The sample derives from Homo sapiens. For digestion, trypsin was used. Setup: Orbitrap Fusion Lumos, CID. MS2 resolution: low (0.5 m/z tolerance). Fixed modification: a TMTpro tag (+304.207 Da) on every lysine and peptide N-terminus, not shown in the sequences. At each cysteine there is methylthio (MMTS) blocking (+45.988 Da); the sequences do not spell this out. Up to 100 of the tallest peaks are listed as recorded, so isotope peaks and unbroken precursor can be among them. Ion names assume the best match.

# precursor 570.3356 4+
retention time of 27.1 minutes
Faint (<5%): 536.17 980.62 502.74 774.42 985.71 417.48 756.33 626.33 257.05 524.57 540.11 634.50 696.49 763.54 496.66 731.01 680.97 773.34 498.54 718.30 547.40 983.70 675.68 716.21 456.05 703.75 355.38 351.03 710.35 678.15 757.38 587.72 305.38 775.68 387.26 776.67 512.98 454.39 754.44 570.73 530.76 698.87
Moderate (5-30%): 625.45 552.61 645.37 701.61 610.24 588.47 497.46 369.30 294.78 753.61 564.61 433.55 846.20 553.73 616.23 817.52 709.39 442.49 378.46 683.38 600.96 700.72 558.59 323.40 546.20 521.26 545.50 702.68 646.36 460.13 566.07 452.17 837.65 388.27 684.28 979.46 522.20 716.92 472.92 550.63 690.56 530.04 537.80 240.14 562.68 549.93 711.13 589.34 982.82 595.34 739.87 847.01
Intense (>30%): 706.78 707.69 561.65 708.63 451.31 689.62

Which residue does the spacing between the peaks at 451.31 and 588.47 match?
Gap: 137.16 | Match: histidine (H) | Residue mass: 137.06

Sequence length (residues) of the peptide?
11 residues long.

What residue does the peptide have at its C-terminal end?
K, lysine.

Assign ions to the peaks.
451.31: y1
588.47: y2
294.78: y2 2+
645.37: y3
323.40: y3 2+
369.30: b1 2+
433.55: b2 2+
497.46: b3 2+
561.65: b4 2+
625.45: b5 2+
689.62: b6 2+
753.61: b7 2+
817.52: b8 2+
846.20: b9 2+
610.24: b10 3+
566.07: precursor-H2O 4+
452.17: y1 13C
589.34: y2 13C
646.36: y3 13C

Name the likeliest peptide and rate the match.
KQQQQQQQGHK
Certainty: confident
Other candidates: none in contention